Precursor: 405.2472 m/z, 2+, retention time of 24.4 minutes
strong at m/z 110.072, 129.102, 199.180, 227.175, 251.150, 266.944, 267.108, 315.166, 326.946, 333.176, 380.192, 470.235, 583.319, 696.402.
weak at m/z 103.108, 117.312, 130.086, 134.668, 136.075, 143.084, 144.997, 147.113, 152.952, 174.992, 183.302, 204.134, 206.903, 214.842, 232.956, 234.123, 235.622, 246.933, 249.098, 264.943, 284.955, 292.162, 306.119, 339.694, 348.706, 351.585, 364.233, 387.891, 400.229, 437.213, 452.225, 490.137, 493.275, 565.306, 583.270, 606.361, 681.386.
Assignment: LLLHEGK [99%]
PTMs: none
Calculated mass: 808.4807 Da
Share of listed intensity explained: 80%
Bond coverage: 6 of 6
Assignments: [(110.072, "immonium H"), (129.102, "y1-H2O"), (130.086, "y1-NH3"), (147.113, "y1"), (199.180, "a2"), (204.134, "y2"), (227.175, "b2"), (235.622, "y4++"), (249.098, "int(HE-H2O)"), (251.150, "int(LH)"), (267.108, "int(HE)"), (292.162, "y5++"), (315.166, "y3-H2O"), (333.176, "y3"), (348.706, "y6++"), (364.233, "int(LLH)"), (380.192, "int(LHE)"), (437.213, "int(LHEG)"), (452.225, "y4-H2O"), (470.235, "y4"), (493.275, "int(LLHE)"), (565.306, "y5-H2O"), (583.319, "y5"), (606.361, "b5"), (696.402, "y6")]

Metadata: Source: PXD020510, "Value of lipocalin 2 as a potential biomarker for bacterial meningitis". Biological source: Homo sapiens. Recorded for this sample: material: cerebrospinal fluid. Protease: trypsin. What were the spectra measured on? Q Exactive HF.